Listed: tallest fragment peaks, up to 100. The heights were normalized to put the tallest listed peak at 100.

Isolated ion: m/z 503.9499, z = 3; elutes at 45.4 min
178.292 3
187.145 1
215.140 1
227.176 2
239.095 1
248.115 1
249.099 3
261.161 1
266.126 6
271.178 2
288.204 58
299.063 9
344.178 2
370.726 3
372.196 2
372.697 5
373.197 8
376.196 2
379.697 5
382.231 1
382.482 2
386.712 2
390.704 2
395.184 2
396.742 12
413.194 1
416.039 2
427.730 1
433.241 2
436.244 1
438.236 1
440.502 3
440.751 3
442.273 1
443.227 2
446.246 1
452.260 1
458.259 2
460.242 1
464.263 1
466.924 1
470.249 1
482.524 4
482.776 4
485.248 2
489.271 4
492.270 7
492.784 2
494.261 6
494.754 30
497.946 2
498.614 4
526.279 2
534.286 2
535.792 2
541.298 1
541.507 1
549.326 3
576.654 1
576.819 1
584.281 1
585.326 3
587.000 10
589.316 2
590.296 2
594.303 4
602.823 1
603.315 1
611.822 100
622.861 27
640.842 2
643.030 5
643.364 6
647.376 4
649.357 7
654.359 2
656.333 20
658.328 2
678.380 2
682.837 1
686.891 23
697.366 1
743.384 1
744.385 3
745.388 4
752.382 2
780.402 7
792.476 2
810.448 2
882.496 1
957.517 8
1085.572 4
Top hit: HQFILSRPQDLR, 99%
Chemical formula: C67H108N22O18 | Backbone bonds with an ion: 7 of 11 | Residues the ladder does not order: S6-R7, P8-D10, L11-R12
Matched peaks: 288.20 y2, 436.24 y7^2+, 492.78 y8^2+, 549.33 y9^2+, 622.86 y10^2+, 686.89 y11^2+, 458.26 y11^3+, 266.13 b2, 413.19 b3, 526.28 b4, 882.50 b7, 611.82 b10^2+, 271.18 y2-NH3, 427.73 y7-NH3^2+, 678.38 y11-NH3^2+, 248.12 b2-H2O, 249.10 b2-NH3, 395.18 b3-H2O, 433.24 b7-NH3^2+, 602.82 b10-H2O^2+, 603.32 b10-NH3^2+, 497.95 precursor-H2O^3+, 227.18 internal-IL, 261.16 internal-FI

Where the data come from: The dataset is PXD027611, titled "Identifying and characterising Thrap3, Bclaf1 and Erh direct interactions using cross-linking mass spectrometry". The sample was obtained from Mus musculus. Sample conditions: strain: mouse embryonic stem cells; material: nuclear extract; treatment: DSSO cross-linking; extract: anti-ARID1A immunoprecipitation, high-pH reversed-phase fractionated. Protein digestion was performed with trypsin. The peptide ions were fragmented by CID; the mass spectrometer was Orbitrap Fusion Lumos.